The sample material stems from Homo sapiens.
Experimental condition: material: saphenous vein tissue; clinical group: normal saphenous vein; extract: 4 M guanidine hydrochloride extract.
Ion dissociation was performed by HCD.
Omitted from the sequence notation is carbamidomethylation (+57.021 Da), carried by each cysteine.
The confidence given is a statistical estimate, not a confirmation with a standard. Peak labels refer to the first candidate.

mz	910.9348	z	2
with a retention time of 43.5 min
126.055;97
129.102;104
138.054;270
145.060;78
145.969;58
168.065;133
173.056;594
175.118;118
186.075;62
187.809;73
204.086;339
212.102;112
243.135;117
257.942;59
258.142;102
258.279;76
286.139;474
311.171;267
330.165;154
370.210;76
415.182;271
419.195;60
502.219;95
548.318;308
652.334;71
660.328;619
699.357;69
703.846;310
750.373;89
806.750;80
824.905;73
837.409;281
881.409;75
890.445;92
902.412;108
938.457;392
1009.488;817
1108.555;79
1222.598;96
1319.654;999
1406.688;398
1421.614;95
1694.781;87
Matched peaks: 1319.654 y(13); 1009.488 y(10); 660.328 y(13)^2; 173.056 b(1); 286.139 b(2); 1406.688 y(14); 938.457 y(9); 703.846 y(14)^2; 548.318 y(5); 837.409 y(8); 415.182 b(3); 311.171 int PNV; 330.165 int LES; 243.135 int LE; 212.102 int PN; 902.412 precursor-17^2; 129.102 y(1)-18; 258.142 a(2); 1222.598 y(12); 502.219 b(4); 750.373 y(7); 1108.555 y(11); 145.060 a(1); 824.905 y(16)^2
Assignment: (+43.01)-ELESPNVATSSDSGTRK
Match confidence: 99%
Close rivals: nothing close
Mods: carbamylation on the N-terminus | Elemental formula: C72H121N23O32 | Monoisotopic mass: 1819.8548 Da | Precursor error: +0.1 ppm | Taxon: Homo sapiens | Observed mass: 1819.855 Da